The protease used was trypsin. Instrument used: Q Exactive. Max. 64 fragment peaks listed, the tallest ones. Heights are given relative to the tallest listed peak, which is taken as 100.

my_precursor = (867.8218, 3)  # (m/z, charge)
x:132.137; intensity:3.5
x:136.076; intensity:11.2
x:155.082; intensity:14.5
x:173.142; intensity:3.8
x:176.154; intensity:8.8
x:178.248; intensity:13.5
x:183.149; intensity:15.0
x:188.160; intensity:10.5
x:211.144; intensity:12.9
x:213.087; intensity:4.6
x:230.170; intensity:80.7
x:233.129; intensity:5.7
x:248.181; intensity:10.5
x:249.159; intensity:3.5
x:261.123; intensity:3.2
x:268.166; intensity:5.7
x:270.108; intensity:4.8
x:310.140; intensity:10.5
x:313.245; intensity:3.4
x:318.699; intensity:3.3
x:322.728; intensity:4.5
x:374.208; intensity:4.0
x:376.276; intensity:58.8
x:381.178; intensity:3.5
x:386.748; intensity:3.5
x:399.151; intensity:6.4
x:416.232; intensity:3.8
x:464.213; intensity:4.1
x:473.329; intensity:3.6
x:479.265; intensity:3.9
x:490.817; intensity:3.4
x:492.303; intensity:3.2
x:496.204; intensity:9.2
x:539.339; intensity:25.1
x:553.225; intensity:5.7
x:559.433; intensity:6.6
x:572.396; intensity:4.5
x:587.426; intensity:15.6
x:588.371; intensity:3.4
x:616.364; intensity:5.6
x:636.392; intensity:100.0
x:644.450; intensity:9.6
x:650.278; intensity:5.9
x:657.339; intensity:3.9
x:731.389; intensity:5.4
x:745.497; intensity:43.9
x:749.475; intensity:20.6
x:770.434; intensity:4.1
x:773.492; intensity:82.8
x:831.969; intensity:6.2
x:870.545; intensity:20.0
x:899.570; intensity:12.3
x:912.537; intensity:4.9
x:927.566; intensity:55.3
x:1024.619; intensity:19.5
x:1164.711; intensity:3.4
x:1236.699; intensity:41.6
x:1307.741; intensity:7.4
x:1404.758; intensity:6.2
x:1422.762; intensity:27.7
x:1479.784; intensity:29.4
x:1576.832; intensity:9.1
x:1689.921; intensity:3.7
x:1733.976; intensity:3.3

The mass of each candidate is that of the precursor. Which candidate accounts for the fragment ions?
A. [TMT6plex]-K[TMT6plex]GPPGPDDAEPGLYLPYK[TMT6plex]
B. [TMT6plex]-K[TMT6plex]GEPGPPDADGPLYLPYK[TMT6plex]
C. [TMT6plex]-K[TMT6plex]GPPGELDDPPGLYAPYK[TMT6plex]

B. Matching b and y ions: 12 for A, 19 for B and 8 for C.

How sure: 99%
Peaks accounted for: 636.392 [y3], 773.492 [b3], 230.170 [cleaved tag], 376.276 [y1], 927.566 [b5], 745.497 [a3], 1236.699 [b8], 1479.784 [b11], 1422.762 [b10], 539.339 [y2], 749.475 [y4], 870.545 [b4], 1024.619 [b6], 587.426 [b1], 183.149 [internal PL-CO], 155.082 [internal PG], 211.144 [internal PL], 899.570 [a5], 136.076 [immonium Y], 310.140 [internal PPD], 644.450 [b2], 496.204 [internal PPDAD], 1576.832 [b12], 1307.741 [b9], 559.433 [a1], 399.151 [internal PDAD], 1404.758 [b10-H2O], 553.225 [internal PPDADG], 233.129 [internal PY-CO], 268.166 [internal GPL], 731.389 [b11-H2O(2+)], 912.537 [y5], 270.108 [internal DGP], 213.087 [internal PD], 322.728 [b2(2+)], 464.213 [internal PGPPD], 374.208 [internal PLY], 1689.921 [b13], 381.178 [internal EPGP], 318.699 [y3(2+)], 261.123 [internal PY]